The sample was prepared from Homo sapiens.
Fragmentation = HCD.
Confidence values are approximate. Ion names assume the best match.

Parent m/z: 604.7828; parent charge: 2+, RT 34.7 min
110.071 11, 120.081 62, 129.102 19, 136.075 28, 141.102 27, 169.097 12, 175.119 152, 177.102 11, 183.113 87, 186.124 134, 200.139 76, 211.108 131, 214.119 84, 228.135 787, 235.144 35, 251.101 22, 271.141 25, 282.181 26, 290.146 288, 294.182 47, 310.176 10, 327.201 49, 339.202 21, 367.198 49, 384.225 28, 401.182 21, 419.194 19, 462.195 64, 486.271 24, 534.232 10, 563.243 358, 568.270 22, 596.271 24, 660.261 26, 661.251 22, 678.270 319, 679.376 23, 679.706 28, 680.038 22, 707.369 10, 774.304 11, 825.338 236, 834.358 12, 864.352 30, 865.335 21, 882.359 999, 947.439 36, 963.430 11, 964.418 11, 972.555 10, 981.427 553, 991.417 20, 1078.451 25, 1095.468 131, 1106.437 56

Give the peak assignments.
175.119 is y1 +R, 290.146 is y2 +D, 462.195 is y4 +GD, 563.243 is y5 +T, 678.270 is y6 +D, 825.338 is y7 +F, 882.359 is y8 +G, 981.427 is y9 +V, 1095.468 is y10 +N, 228.135 is b2 +IN, 327.201 is b3 +V, 384.225 is b4 +G, 660.261 is y6-H2O, 864.352 is y8-H2O, 865.335 is y8-NH3, 1078.451 is y10-NH3, 211.108 is b2-NH3, 310.176 is b3-NH3, 367.198 is b4-NH3, 200.139 is a2, 596.271 is precursor-NH3++, 186.124 is internal NV-CO, 214.119 is internal NV, 271.141 is internal NVG, 419.194 is internal VGFD, 120.081 is F immonium

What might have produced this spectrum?
INVGFDTGDDR
ID confidence: 0.99